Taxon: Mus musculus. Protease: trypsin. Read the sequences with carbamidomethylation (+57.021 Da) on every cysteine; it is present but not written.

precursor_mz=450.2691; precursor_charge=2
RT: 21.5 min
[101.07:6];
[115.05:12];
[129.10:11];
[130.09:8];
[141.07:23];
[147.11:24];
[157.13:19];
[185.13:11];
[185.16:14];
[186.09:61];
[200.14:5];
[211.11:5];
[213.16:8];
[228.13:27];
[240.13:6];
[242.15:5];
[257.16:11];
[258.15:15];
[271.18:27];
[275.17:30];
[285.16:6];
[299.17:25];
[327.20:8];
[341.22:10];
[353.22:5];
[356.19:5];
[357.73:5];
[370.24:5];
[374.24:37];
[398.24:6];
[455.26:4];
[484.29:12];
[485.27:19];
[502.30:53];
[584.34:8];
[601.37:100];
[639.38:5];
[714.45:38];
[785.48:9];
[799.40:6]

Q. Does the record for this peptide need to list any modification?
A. No reportable modification.

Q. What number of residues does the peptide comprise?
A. Length: 9 residues.

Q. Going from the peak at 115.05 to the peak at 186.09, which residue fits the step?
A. Subtraction gives 71.04, which matches the residue mass of alanine (A) (71.04).

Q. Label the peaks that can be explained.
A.
m/z 101.07: immonium Q
m/z 115.05: b2
m/z 129.10: y1-H2O
m/z 130.09: y1-NH3
m/z 147.11: y1
m/z 157.13: internal-AL-CO
m/z 185.13: internal-AL
m/z 185.16: internal-LV-CO
m/z 186.09: b3
m/z 200.14: internal-VQ-CO
m/z 213.16: internal-LV
m/z 228.13: internal-VQ
m/z 242.15: internal-GAL
m/z 257.16: y2-H2O
m/z 258.15: y2-NH3
m/z 271.18: a4
m/z 275.17: y2
m/z 299.17: b4
m/z 327.20: internal-VQV
m/z 341.22: internal-LVQ
m/z 356.19: internal-QVQ
m/z 357.73: y6^2+
m/z 370.24: a5
m/z 374.24: y3
m/z 398.24: b5
m/z 455.26: internal-VQVQ
m/z 484.29: y4-H2O
m/z 485.27: y4-NH3
m/z 502.30: y4
m/z 584.34: y5-NH3
m/z 601.37: y5
m/z 714.45: y6
m/z 785.48: y7

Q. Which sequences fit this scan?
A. GGALVQVQK
How sure: 0.99

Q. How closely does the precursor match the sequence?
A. Expected m/z 450.2691; deviation 0.0 ppm.

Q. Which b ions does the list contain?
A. b2, b3, b4 and b5.